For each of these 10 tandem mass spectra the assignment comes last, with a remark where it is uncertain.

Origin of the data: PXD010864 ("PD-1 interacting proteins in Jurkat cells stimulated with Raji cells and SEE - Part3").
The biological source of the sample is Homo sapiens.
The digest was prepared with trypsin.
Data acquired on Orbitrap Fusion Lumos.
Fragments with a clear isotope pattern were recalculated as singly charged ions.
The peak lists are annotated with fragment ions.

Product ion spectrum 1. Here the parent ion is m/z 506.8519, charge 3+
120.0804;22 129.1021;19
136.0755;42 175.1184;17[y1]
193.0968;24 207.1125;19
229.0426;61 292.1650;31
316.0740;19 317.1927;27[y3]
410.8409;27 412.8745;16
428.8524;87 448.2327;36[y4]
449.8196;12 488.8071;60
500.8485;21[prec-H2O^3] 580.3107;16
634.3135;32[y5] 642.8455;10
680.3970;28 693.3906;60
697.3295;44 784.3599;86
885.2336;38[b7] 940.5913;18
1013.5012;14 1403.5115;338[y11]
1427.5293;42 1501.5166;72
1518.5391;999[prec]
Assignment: DC(cam)EQAENWMAAR and a calcium ion in place of two protons (+37.947 Da), position not fixed by the fragments
ID confidence: 40%

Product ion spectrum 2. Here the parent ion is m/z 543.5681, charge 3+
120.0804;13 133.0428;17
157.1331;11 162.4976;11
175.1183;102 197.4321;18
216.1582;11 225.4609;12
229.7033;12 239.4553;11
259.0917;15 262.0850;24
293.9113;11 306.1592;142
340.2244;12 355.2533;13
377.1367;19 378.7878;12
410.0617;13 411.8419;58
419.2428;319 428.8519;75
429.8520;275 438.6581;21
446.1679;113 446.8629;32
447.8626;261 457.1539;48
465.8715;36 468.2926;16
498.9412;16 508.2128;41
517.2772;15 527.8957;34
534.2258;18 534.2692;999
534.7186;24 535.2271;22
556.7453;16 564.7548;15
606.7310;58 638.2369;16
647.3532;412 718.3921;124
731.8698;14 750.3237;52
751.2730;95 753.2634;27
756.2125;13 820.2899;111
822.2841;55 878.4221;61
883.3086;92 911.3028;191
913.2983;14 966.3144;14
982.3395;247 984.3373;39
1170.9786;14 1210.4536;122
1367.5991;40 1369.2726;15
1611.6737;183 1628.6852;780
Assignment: no confident match

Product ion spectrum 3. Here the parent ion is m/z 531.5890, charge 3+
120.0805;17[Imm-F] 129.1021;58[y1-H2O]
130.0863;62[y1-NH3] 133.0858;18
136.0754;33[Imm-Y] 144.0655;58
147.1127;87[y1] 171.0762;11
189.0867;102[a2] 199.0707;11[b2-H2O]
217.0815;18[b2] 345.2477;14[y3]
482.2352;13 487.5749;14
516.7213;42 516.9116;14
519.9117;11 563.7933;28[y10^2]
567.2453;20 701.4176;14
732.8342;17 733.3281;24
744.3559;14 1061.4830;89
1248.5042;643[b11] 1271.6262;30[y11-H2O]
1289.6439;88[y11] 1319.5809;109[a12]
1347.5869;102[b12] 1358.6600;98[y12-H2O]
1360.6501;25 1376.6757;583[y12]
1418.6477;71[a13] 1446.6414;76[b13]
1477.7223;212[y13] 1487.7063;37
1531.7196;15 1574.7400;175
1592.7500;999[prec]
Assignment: DTSYLFITGPDVVK + a calcium ion in place of two protons (+37.947 Da) (site open)
ID confidence: 90%

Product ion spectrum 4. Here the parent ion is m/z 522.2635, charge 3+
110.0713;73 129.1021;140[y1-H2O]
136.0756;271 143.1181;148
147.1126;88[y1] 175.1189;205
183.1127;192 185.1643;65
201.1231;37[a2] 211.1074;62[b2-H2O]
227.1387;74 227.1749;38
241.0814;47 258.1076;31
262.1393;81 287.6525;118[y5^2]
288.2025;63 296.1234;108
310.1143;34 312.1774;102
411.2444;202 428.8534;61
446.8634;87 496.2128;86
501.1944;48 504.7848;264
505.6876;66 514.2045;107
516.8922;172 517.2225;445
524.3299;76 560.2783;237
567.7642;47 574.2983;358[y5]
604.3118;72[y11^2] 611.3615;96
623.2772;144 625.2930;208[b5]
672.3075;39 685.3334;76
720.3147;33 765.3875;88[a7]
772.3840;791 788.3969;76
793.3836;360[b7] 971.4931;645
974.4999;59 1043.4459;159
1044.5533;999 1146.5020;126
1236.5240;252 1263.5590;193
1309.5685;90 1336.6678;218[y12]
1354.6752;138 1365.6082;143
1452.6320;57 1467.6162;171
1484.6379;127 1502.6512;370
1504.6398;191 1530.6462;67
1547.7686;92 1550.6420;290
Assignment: EVEE(-h2o)RPAPTPWGSK
ID confidence: 30%

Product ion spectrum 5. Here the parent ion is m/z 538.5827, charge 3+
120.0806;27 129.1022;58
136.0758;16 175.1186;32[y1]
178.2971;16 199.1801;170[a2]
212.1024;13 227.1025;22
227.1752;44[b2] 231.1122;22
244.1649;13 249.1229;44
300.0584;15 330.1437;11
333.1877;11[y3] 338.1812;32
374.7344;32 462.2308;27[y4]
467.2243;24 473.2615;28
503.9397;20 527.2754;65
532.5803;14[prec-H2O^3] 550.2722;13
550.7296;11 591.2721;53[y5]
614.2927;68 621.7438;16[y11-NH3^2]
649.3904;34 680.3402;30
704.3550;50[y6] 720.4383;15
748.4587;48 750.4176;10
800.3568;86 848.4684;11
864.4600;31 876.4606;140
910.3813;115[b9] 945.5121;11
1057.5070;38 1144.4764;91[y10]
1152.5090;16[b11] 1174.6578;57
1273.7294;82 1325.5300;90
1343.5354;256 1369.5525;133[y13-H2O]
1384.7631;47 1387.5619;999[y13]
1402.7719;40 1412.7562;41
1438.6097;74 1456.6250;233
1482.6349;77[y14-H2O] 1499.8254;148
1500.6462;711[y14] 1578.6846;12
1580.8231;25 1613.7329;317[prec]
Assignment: ILGADTSVDLEETGR plus a calcium ion in place of two protons (+37.947 Da), site not determined
ID confidence: 90%

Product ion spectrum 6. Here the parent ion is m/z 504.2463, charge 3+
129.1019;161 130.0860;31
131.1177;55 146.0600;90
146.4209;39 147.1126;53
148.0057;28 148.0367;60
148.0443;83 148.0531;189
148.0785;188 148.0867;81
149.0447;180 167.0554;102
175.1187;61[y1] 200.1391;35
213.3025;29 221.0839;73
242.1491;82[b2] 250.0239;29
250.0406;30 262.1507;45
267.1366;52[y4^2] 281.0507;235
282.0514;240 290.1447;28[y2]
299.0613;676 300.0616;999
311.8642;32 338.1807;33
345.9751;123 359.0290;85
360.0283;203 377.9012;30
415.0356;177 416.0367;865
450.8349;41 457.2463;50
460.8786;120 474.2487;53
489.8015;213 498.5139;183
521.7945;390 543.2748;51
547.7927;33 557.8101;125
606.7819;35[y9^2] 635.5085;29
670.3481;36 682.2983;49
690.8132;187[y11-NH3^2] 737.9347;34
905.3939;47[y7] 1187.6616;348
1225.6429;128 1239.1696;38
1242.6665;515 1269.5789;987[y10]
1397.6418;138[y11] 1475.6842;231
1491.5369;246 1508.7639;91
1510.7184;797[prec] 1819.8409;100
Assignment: LQGH(cam)LENEDKDR
ID confidence: 40%

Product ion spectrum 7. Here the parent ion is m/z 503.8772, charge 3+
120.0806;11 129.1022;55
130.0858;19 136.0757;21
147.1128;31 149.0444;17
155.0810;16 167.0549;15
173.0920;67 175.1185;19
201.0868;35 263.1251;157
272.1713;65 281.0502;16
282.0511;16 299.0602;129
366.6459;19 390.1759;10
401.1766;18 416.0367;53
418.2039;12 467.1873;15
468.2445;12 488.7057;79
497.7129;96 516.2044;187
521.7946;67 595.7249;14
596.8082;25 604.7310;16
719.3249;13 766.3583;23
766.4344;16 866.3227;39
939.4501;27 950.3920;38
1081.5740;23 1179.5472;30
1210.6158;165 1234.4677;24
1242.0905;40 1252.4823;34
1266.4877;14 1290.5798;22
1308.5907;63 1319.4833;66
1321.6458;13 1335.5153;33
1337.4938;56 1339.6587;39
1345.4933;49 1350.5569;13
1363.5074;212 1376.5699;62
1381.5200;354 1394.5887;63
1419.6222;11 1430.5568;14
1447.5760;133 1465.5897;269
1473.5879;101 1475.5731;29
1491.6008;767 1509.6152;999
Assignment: no peptide assigned

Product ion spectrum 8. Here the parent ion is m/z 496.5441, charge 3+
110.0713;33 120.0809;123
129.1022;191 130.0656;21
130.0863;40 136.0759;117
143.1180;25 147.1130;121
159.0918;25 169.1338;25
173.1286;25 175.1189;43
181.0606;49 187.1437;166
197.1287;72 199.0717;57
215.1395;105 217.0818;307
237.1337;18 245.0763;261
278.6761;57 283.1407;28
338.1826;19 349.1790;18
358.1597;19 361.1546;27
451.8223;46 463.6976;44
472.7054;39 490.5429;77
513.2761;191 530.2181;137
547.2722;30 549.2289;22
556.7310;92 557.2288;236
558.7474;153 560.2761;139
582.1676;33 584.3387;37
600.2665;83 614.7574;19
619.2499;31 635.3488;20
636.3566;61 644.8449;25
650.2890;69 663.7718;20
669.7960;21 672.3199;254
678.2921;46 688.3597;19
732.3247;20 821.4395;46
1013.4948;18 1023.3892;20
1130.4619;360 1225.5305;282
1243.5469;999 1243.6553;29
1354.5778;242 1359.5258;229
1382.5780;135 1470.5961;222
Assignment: no confident match

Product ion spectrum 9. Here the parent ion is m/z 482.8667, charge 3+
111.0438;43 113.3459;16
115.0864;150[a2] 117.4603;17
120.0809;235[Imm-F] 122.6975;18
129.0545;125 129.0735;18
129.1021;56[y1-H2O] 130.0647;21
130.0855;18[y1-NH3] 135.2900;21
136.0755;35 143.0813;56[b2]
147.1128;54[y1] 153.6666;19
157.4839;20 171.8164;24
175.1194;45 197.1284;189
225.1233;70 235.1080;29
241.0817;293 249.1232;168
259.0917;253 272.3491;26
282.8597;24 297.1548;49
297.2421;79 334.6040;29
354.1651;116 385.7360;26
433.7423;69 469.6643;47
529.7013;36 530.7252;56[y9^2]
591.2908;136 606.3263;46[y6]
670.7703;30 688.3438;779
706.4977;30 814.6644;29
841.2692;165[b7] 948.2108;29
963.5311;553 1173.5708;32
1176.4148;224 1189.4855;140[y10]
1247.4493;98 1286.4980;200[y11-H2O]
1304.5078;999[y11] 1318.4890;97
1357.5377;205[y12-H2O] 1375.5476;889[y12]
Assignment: AADETWEPFASGK with a calcium ion in place of two protons (+37.947 Da) (unlocalised)
ID confidence: 90%

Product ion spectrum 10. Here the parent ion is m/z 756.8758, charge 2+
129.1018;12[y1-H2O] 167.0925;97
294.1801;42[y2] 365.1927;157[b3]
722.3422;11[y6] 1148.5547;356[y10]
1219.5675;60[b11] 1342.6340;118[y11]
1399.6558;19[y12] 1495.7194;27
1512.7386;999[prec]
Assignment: LGH(cam)PDTLNQGEFK
ID confidence: 25%
Next best: (cam)-LGHPDTLNQGEFK (10%)
Too few site-determining ions to place the modification firmly.